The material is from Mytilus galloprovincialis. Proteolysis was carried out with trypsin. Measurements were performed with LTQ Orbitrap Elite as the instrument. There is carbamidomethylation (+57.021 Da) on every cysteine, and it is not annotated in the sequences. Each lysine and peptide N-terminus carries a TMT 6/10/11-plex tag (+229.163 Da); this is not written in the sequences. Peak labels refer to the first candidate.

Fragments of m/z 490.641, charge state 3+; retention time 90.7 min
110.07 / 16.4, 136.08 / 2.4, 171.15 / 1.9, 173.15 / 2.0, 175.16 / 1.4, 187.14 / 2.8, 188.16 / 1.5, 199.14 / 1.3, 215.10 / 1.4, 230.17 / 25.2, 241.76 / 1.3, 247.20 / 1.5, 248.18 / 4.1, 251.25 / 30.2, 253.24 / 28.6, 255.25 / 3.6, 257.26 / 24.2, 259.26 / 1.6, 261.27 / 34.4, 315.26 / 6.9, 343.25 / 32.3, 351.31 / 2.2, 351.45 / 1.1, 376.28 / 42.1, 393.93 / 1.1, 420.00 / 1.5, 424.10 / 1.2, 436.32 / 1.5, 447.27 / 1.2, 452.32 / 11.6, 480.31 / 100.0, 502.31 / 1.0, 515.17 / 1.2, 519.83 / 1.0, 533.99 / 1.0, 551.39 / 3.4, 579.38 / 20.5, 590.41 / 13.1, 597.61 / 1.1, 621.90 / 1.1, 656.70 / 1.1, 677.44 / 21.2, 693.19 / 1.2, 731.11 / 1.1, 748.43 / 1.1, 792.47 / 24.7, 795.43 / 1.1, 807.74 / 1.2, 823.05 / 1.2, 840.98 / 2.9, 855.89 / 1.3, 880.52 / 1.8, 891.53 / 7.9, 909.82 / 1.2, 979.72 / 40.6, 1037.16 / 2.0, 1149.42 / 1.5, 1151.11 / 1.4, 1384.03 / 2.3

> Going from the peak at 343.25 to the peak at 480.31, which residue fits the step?
The observed gap, 137.06, agrees with the residue mass of histidine (H), 137.06.

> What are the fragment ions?
imm H at 110.07 | int VV-CO at 171.15 | int VV at 199.14 | int VD at 215.10 | whole tag at 230.17 | a1 at 315.26 | b1 at 343.25 | y1 at 376.28 | a2 at 452.32 | b2 at 480.31 | a3 at 551.39 | b3 at 579.38 | y3 at 590.41 | y4 at 677.44 | y5 at 792.47 | y6 at 891.53

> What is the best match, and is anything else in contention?
LHVVDSTIK [almost certain]

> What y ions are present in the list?
y1, y3, y4, y5 and y6.

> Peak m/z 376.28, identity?
m/z: 376.28 | Ion: y1 | Description: the last residue (K), charge 1+

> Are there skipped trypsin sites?
Count: 0.

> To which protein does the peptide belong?
Tubulin-folding cofactor B (MGAL_10B078236, A0A8B6E569), residues 86 to 94.